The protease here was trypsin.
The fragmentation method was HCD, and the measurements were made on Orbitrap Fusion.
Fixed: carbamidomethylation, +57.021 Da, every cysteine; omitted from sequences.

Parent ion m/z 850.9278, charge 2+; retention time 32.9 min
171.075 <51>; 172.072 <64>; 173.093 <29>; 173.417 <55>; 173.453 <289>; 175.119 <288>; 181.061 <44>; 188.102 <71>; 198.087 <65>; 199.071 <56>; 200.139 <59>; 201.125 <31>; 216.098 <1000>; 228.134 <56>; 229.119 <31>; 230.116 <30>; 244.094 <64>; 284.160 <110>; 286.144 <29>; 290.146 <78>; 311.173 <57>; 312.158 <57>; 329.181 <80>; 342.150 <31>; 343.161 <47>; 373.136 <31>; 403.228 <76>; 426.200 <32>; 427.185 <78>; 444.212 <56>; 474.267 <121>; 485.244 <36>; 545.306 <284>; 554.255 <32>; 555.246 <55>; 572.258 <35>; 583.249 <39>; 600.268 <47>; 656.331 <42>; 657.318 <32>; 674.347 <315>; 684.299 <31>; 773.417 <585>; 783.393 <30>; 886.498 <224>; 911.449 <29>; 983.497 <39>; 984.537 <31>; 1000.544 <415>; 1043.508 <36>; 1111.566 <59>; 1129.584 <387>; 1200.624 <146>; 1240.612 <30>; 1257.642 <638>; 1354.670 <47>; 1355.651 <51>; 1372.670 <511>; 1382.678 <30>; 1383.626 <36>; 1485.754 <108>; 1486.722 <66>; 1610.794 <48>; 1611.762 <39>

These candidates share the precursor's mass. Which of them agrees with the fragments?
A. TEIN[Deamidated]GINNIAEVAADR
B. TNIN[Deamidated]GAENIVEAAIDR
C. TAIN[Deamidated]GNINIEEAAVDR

B: TNIN[Deamidated]GAENIVEAAIDR. Ion types: b and y; matched: 2 for A, 17 for B and 5 for C.

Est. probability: 99%
Fragment matches: y1 (175.119) | a2 (188.102) | b2-H2O (198.087) | b2-NH3 (199.071) | internal NI-CO (200.139) | internal IN[Deamidated]-CO (201.125) | b2 (216.098) | internal NI (228.134) | internal IN[Deamidated] (229.119) | internal EN (244.094) | y2 (290.146) | b3-H2O (311.173) | b3-NH3 (312.158) | b3 (329.181) | internal NIN[Deamidated] (343.161) | internal N[Deamidated]GAE (373.136) | y3 (403.228) | b4-H2O (426.200) | b4-NH3 (427.185) | b4 (444.212) | y4 (474.267) | y5 (545.306) | b6-H2O (554.255) | b6-NH3 (555.246) | y6-H2O (656.331) | y6-NH3 (657.318) | y6 (674.347) | y7 (773.417) | y8 (886.498) | y9 (1000.544) | y10-H2O (1111.566) | y10 (1129.584) | y11 (1200.624) | y12-NH3 (1240.612) | y12 (1257.642) | y13-H2O (1354.670) | y13-NH3 (1355.651) | y13 (1372.670) | y14 (1485.754)